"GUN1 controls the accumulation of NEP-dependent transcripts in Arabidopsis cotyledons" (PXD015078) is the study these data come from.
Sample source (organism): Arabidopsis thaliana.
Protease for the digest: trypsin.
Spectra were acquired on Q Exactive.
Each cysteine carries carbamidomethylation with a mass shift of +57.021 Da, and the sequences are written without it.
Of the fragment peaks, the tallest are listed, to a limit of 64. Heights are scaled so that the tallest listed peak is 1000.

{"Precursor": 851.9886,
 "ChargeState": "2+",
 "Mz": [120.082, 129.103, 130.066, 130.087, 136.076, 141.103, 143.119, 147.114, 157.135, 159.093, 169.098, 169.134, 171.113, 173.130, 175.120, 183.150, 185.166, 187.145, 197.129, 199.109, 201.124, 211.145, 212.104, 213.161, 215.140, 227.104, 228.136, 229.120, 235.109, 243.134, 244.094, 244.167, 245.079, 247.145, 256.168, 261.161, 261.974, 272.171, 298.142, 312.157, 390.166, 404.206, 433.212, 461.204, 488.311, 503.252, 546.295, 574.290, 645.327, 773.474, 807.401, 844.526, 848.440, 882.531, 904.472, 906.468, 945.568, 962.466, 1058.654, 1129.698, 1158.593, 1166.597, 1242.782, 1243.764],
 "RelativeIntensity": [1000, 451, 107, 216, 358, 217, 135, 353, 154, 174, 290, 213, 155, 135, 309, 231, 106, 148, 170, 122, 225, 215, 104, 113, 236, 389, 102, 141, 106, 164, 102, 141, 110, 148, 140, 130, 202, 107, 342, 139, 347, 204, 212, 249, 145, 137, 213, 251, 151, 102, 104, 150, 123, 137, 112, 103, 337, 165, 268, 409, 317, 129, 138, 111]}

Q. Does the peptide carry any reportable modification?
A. No reportable modification.

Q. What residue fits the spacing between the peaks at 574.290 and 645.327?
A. The gap amounts to 71.037; the matching residue is alanine (A) at residue mass 71.037.

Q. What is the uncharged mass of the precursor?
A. 1701.963 Da, where the mass equals 2 times (m/z − 1.00728).

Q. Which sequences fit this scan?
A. APEYLALTASVVELVK
Estimated confidence: confident, 99%

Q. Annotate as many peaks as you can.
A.
- y1-18, 129.103
- y1-17, 130.087
- Imm-Y, 136.076
- a2, 141.103
- y1, 147.114
- b2, 169.098
- b3, 298.142
- internal-PEY, 390.166
- a4, 433.212
- b4, 461.204
- y4, 488.311
- internal-PEYL, 503.252
- a5, 546.295
- b5, 574.290
- b6, 645.327
- y7, 773.474
- y8, 844.526
- y9, 945.568
- y10, 1058.654
- y11, 1129.698
- y12, 1242.782

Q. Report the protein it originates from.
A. Protein DJ-1 homolog D (DJ1D, Q9M8R4), residues 92 to 107; number of other genes with the same peptide: 2.

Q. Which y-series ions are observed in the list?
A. y1, y4, y7, y8, y9, y10, y11 and y12.